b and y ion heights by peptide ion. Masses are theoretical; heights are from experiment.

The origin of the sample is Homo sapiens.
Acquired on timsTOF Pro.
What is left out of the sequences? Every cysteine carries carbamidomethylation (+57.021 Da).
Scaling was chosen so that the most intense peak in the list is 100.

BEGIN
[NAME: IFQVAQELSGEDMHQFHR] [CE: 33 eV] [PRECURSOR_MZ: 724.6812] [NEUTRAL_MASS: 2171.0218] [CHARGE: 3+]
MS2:
389.218 : 39 b3
459.246 : 34 y3
488.287 : 5 b4
550.241 : 54 y8(2+)
559.324 : 30 b5
578.751 : 46 y9(2+)
587.305 : 22 y4
622.267 : 100 y10(2+)
678.809 : 50 y11(2+)
687.382 : 64 b6
724.364 : 33 y5
743.331 : 55 y12(2+)
807.360 : 89 y13(2+)
842.878 : 38 y14(2+)
855.404 : 37 y6
892.413 : 40 y15(2+)
956.442 : 69 y16(2+)
970.431 : 38 y7
1016.541 : 5 b9
1156.495 : 51 y9
1243.527 : 28 y10
1356.611 : 5 y11
1485.654 : 17 y12
END

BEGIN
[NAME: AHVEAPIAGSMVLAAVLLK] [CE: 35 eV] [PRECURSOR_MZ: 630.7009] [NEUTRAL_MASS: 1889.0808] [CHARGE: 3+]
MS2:
260.197 : 55 y2
373.281 : 51 y3
437.214 : 45 b4
508.251 : 56 b5
543.386 : 54 y5
605.304 : 50 b6
614.424 : 48 y6
718.388 : 35 b7
727.508 : 52 y7
826.576 : 24 y8
933.479 : 35 b10
1101.670 : 100 y11
END

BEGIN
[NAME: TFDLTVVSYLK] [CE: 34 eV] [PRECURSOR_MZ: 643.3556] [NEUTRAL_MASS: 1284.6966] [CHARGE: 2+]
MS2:
249.123 : 86 b2
364.150 : 51 b3
510.292 : 79 y4
708.429 : 62 y6
809.477 : 100 y7
922.561 : 32 y8
1037.588 : 94 y9
1184.656 : 35 y10
END

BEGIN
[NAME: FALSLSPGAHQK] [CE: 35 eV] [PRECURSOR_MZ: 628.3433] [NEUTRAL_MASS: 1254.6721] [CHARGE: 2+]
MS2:
275.171 : 96 y2
412.230 : 55 y3
540.289 : 62 y5
619.345 : 45 b6
637.342 : 24 y6
724.374 : 100 y7
837.458 : 96 y8
924.490 : 39 y9
1037.574 : 39 y10
1109.574 : 53 b11
END

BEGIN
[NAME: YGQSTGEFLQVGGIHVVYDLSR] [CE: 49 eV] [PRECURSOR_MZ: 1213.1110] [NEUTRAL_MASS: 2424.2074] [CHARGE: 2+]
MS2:
349.151 : 100 b3
752.394 : 50 y6
988.521 : 51 y8
1215.648 : 69 y11
1324.617 : 24 b13
END

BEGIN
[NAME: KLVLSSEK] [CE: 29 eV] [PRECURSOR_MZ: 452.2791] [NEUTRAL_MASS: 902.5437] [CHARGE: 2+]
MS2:
242.186 : 38 b2
276.155 : 43 y2
341.255 : 35 b3
363.187 : 40 y3
450.219 : 26 y4
563.304 : 81 y5
662.372 : 66 y6
757.445 : 21 b7
775.456 : 100 y7
END

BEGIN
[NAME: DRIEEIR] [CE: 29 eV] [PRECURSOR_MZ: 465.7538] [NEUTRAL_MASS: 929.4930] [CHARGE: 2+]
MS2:
272.135 : 18 b2
288.203 : 30 y2
385.219 : 18 b3
417.246 : 29 y3
514.262 : 58 b4
546.288 : 66 y4
643.305 : 100 b5
659.372 : 75 y5
756.389 : 30 b6
END

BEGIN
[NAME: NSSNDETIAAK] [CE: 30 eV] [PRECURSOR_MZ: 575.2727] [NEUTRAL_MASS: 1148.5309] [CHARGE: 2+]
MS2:
289.187 : 88 y3
503.319 : 100 y5
632.361 : 42 y6
647.227 : 35 b6
747.388 : 53 y7
861.358 : 77 b8
861.431 : 52 y8
948.463 : 56 y9
1035.495 : 65 y10
END

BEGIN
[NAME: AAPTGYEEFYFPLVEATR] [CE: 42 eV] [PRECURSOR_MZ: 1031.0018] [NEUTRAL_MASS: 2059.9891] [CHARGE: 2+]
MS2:
476.246 : 52 y4
561.267 : 57 b6
690.309 : 60 b7
785.452 : 100 y7
819.352 : 30 b8
932.520 : 70 y8
966.420 : 51 b9
1095.583 : 15 y9
1129.484 : 21 b10
1242.652 : 27 y10
1276.552 : 24 b11
1486.689 : 17 b13
1500.737 : 23 y12
END

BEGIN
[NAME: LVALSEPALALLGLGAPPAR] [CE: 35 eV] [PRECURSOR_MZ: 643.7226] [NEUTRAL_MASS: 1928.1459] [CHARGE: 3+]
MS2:
440.262 : 30 y4
511.299 : 59 y5
568.320 : 43 y6
681.404 : 31 y7
738.426 : 100 y8
781.445 : 28 b8
851.510 : 36 y9
894.529 : 25 b9
964.594 : 22 y10
965.567 : 33 b10
1148.715 : 24 y12
END

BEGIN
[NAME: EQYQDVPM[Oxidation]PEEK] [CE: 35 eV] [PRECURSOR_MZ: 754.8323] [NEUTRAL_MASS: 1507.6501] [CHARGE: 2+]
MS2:
502.251 : 56 y4
649.286 : 62 y5
746.339 : 71 y6
763.326 : 48 b6
960.434 : 46 y8
1088.493 : 45 y9
1251.556 : 100 y10
END

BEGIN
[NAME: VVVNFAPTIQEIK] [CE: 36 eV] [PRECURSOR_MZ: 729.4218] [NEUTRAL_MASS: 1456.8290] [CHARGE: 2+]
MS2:
199.144 : 32 b2
260.197 : 21 y2
298.213 : 38 b3
389.239 : 37 y3
412.255 : 27 b4
517.298 : 43 y4
559.324 : 18 b5
630.361 : 34 b6
630.382 : 63 y5
731.430 : 33 y6
828.461 : 31 b8
828.483 : 100 y7
899.520 : 60 y8
941.545 : 24 b9
1046.588 : 52 y9
1160.631 : 53 y10
1198.647 : 6 b11
1259.699 : 18 y11
1358.768 : 22 y12
END

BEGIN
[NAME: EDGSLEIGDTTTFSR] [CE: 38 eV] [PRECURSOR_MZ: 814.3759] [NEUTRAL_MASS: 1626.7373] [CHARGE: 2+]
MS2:
389.130 : 81 b4
502.214 : 51 b5
712.362 : 67 y6
744.341 : 81 b7
827.389 : 76 y7
884.411 : 63 y8
997.495 : 72 y9
1126.537 : 100 y10
1239.622 : 33 y11
END